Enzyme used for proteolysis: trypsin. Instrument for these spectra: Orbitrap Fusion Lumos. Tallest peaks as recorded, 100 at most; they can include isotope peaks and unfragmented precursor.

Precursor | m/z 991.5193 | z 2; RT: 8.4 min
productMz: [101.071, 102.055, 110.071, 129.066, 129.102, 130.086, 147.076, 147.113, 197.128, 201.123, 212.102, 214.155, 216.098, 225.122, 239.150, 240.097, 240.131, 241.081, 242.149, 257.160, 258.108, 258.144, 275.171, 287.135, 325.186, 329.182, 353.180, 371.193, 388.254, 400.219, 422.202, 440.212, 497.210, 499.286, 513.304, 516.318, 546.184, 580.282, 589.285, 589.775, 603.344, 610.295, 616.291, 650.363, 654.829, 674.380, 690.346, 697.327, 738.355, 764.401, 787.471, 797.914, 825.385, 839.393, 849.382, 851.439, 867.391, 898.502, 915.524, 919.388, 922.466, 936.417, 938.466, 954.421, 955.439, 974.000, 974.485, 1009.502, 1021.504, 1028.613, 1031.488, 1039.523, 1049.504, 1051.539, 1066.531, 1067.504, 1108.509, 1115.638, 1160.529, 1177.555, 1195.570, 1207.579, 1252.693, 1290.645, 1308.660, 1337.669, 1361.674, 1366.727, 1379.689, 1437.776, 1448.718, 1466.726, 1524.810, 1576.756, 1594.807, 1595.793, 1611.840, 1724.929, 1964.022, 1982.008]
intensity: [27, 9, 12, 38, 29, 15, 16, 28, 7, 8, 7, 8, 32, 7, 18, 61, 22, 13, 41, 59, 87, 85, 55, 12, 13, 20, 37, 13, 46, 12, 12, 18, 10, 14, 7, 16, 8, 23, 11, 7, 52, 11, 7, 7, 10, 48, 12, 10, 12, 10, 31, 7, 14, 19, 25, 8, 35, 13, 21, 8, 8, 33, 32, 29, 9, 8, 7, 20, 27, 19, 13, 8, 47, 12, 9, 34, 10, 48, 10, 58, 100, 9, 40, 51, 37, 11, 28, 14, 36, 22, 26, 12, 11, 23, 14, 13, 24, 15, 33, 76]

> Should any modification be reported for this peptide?
No, there is none to report.

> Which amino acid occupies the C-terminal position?
Lysine, symbol K.

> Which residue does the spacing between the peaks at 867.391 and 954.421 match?
Gap: 87.030 | Match: serine (S) | Residue mass: 87.032

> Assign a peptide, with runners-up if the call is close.
EQLSSANHSLQLASQIQK
Posterior probability: 99%

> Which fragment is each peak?
101.07 → immonium Q
102.06 → a1+
110.07 → immonium H
129.10 → y1-H2O+
130.09 → y1-NH3+
147.11 → y1+
201.12 → int. LS
214.16 → int. QL-CO
216.10 → int. SQ
240.10 → b2-H2O+
241.08 → b2-NH3+
242.15 → int. QL
257.16 → y2-H2O+
258.11 → b2+
258.14 → y2-NH3+
275.17 → y2+
287.14 → int. ASQ
329.18 → int. QLS
353.18 → b3-H2O+
371.19 → b3+
388.25 → y3+
400.22 → int. QLAS
440.21 → b4-H2O+
499.29 → y4-NH3+
516.32 → y4+
589.29 → b11-H2O++
589.78 → b11-NH3++
603.34 → y5+
616.29 → b6+
654.83 → b12++
674.38 → y6+
690.35 → b13++
787.47 → y7+
797.91 → y15-NH3++
849.38 → b8-H2O+
867.39 → b8+
898.50 → y8-NH3+
915.52 → y8+
936.42 → b9-H2O+
954.42 → b9+
1028.61 → y9+
1049.50 → b10-H2O+
1067.50 → b10+
1115.64 → y10+
1177.56 → b11-H2O+
1195.57 → b11+
1252.69 → y11+
1290.65 → b12-H2O+
1308.66 → b12+
1361.67 → b13-H2O+
1366.73 → y12+
1379.69 → b13+
1437.78 → y13+
1448.72 → b14-H2O+
1466.73 → b14+
1524.81 → y14+
1576.76 → b15-H2O+
1611.84 → y15+
1724.93 → y16+

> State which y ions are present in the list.
y1, y2, y3, y4, y5, y6, y7, y8, y9, y10, y11, y12, y13, y14, y15 and y16.